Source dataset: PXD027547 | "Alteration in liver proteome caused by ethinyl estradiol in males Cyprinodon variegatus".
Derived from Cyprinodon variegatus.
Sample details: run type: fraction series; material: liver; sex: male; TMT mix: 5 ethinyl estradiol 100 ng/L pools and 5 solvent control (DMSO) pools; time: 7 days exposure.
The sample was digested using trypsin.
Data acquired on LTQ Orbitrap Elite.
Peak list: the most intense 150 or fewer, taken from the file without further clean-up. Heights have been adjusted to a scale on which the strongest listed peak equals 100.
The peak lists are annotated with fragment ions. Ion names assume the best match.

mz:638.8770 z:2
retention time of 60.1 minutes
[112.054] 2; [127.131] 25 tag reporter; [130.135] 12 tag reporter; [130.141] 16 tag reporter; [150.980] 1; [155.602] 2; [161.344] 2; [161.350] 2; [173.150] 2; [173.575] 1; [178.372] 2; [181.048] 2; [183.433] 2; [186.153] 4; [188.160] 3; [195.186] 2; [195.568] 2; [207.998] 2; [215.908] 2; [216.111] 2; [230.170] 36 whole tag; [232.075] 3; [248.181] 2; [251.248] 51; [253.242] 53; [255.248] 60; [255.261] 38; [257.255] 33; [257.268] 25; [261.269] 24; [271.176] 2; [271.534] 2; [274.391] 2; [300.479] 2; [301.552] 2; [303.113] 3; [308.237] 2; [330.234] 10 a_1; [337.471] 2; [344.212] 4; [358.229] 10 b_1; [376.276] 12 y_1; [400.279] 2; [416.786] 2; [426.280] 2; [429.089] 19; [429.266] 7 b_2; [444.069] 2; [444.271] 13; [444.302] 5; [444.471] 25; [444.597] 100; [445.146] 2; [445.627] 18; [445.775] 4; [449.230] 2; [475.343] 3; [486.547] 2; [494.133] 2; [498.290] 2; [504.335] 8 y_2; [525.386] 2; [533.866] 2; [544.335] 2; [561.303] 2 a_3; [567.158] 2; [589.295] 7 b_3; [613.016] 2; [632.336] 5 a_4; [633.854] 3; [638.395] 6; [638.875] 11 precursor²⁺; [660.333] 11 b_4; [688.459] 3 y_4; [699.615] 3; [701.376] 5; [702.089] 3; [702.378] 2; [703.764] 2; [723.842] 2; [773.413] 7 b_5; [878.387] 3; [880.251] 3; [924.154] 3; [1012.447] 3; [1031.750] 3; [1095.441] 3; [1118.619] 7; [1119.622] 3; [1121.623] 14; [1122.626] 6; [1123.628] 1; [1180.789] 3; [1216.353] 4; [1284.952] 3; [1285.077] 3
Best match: [TMT6plex]-QAC[Carbamidomethyl]AIQK[TMT6plex] [highly likely, 90%]
Mods: a TMT 6/10/11-plex tag on the N-terminus, carbamidomethylation on C3 and a TMT 6/10/11-plex tag on K7; Molecular formula: C49[13C]8H99N13[15N]2O15S; Calculated monoisotopic mass: 1275.7375 Da; Error: +1.5 ppm; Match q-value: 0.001; Protein: C-x(9)-C motif containing 4 homolog (S. cerevisiae) (A0A3Q2E5D0); Position in protein: 10-16; Organism: Cyprinodon variegatus; Measured neutral mass: 1275.739 Da; Order not shown by the fragments: none